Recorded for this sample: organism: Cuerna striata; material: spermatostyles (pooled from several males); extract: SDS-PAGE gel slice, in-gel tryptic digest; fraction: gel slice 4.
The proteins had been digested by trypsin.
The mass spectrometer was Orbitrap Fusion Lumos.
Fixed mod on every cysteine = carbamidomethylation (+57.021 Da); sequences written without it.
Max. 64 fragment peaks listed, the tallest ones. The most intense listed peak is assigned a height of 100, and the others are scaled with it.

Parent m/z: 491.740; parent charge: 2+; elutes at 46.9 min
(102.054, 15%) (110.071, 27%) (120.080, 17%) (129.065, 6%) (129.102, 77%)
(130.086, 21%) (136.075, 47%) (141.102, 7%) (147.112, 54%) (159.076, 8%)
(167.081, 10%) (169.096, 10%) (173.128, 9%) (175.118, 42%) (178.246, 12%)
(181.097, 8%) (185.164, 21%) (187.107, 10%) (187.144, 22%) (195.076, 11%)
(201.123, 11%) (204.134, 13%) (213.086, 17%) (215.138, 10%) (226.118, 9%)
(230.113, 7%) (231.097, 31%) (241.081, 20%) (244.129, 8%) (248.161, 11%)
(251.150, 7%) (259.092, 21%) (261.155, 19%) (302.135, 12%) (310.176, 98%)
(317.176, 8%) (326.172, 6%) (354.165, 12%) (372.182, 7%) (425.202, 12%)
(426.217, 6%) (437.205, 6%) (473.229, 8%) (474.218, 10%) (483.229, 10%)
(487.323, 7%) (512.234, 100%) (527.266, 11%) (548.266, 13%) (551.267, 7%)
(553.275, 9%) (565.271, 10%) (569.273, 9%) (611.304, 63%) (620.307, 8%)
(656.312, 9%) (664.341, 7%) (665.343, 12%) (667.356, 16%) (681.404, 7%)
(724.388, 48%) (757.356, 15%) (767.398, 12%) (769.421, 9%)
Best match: EELVSDYK
Estimated probability: 99%
PTMs: none
Molecular formula: C43H67N9O17
Calculated mass: 981.4655 Da
Cleavages seen: 6 of 7
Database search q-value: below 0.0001
Observed mass: 981.465 Da
Residues the ladder does not order: none
Peak annotations:
a1	102.054
y1-H2O	129.102
y1-NH3	130.086
imm Y	136.075
y1	147.112
internal-VS-H2O	169.096
internal-VS	187.107
a2	231.097
b2-H2O	241.081
b2	259.092
internal-VSD	302.135
y2	310.176
b3-H2O	354.165
y3	425.202
parent-NH3++	483.229
y4	512.234
y5	611.304
y6	724.388